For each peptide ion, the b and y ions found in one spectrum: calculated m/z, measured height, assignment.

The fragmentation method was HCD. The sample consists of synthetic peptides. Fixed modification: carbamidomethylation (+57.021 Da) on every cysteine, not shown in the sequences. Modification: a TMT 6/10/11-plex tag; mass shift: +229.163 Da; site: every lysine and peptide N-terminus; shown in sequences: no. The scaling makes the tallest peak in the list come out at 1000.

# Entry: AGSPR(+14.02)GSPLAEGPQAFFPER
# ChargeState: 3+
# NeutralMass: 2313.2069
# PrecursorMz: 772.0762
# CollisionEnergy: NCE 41
m/e        int        Annotation
120.081    1000       immonium F
175.119    1000       y1+
301.207    120        b1+
304.162    20         y2+
356.719    190        b5++
358.229    110        b2+
385.230    40         b6++
401.214    360        y3+
428.746    80         b7++
445.261    480        b3+
477.272    50         b8++
496.253    40         y8++
533.814    260        b9++
569.333    410        b10++
633.854    520        b11++
662.365    840        b12++
695.351    300        y5+
710.891    110        b13++
712.430    30         b5+
766.388    350        y6+
774.920    900        b14++
810.439    520        b15++
856.484    20         b7+
883.973    160        b16++
894.447    130        y7+
935.484    110        y17++
957.507    50         b17++
991.500    150        y8+
1007.511   140        y19++
1048.521   400        y9+
1066.621   60         b9+
1070.555   160        b19++
1137.658   50         b10+
1177.564   140        y10+
1248.601   170        y11+
1266.700   90         b11+
1323.722   90         b12+
1361.685   50         y12+
1458.738   120        y13+
1545.770   30         y14+
1602.791   60         y15+

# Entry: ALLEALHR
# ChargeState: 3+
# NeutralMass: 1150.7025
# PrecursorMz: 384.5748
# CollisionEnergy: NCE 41
m/e        int        Annotation
156.593    80         y2++
175.119    430        y1+
213.135    20         y3++
301.207    1000       b1+
312.178    230        y2+
313.174    30         y5++
414.291    870        b2+
425.262    120        y3+
426.259    20         y7++
496.299    170        y4+
527.375    260        b3+
625.342    70         y5+
656.418    120        b4+
727.455    10         b5+

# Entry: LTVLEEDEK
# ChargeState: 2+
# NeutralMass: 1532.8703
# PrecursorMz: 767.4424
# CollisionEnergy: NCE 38
m/e        int        Annotation
343.254    920        b1+
376.276    620        y1+
444.302    900        b2+
505.318    1000       y2+
543.370    640        b3+
620.345    280        y3+
656.454    370        b4+
749.388    280        y4+
785.497    310        b5+
878.430    260        y5+
914.540    140        b6+
991.515    320        y6+
1029.567   300        b7+
1090.583   140        y7+
1158.609   90         b8+
1191.631   260        y8+

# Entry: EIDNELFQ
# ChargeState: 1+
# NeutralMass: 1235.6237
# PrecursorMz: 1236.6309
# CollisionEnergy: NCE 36
m/e        int        Annotation
147.076    30         y1+
294.145    20         y2+
359.213    820        b1+
472.297    240        b2+
587.324    1000       b3+
701.367    570        b4+
830.409    950        b5+
943.493    230        b6+
1090.562   40         b7+

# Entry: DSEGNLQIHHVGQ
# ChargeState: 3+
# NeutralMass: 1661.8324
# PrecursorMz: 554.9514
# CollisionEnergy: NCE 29
m/e        int        Annotation
147.076    320        y1+
204.098    260        y2+
289.146    50         y5++
303.166    60         y3+
345.197    50         b1+
345.688    70         y6++
409.717    50         y7++
432.229    70         b2+
440.225    290        y4+
466.259    110        y8++
523.281    10         y9++
551.791    20         y10++
561.272    240        b3+
577.284    370        y5+
612.315    240        b9++
618.293    310        b4+
680.844    400        b10++
690.368    320        y6+
730.378    180        b11++
732.336    1000       b5+
758.889    230        b12++
818.427    150        y7+
845.420    210        b6+
931.511    30         y8+
973.479    130        b7+
1086.563   70         b8+
1223.622   30         b9+

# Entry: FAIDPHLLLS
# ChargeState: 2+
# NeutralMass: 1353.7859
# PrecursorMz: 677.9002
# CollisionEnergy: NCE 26
m/e        int        Annotation
110.071    30         immonium H
219.134    10         y2+
377.239    10         b1+
445.302    10         y4+
448.276    10         b2+
455.753    510        b6++
512.295    660        b7++
561.360    20         b3+
568.837    670        b8++
625.379    280        b9++
676.387    1000       b4+
679.414    350        y6+
773.440    40         b5+
910.498    30         b6+

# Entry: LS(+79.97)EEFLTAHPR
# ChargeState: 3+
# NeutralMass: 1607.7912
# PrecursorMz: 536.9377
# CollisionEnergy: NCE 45
m/e        int        Annotation
175.119    420        y1+
205.119    160        y3++
240.638    50         y4++
272.172    820        y2+
291.161    40         y5++
343.254    350        b1+
409.231    290        y3+
480.268    460        y4+
510.253    40         b2+
581.315    1000       y5+
639.295    100        b3+
694.399    290        y6+
768.338    300        b4+
841.468    70         y7+
915.406    60         b5+

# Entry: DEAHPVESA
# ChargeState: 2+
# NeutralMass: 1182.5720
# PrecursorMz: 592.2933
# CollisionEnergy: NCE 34
m/e        int        Annotation
177.087    30         y2+
306.130    60         y3+
341.672    740        b4++
345.197    70         b1+
390.198    270        b5++
439.732    490        b6++
474.240    120        b2+
502.251    320        y5+
504.253    680        b7++
545.277    370        b3+
547.769    160        b8++
639.310    10         y6+
682.336    1000       b4+
878.457    20         b6+